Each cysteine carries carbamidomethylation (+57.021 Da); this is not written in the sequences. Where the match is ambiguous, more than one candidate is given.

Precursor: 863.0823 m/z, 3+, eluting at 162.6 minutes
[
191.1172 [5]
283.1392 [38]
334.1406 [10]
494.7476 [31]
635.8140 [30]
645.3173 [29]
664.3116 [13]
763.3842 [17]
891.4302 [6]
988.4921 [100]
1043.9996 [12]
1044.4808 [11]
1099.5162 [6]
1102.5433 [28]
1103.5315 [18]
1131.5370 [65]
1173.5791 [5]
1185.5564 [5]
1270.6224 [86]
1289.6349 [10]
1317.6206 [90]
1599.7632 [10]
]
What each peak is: 988.49 y9, 1317.62 b11, 1270.62 y12, 1131.54 b10, 283.14 int(PAN), 494.75 y9++, 635.81 y12++, 1102.54 y10, 763.38 y7, 664.31 y6, 1599.76 b14, 334.14 b3, 891.43 y8, 191.12 a2, 1173.58 y11
Peptide: FADLDLDRNAWPANPQVETATDK, probable
Mods: none; Molecular formula: C113H171N31O39; Error: -3.9 ppm; Cleavages seen: 9 of 22; Organism: Pseudomonas putida; Measured neutral mass: 2586.225 Da

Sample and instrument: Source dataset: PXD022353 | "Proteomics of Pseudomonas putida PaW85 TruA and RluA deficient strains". Sample species: Pseudomonas putida KT2440. Conditions of this sample: strain: PaW85 (KT2440 isogenic); material: whole cells; genotype: rluA deletion; medium: M9 glucose + casamino acids; time: mid-log phase. Cleaved with trypsin. Data acquired on LTQ Orbitrap XL.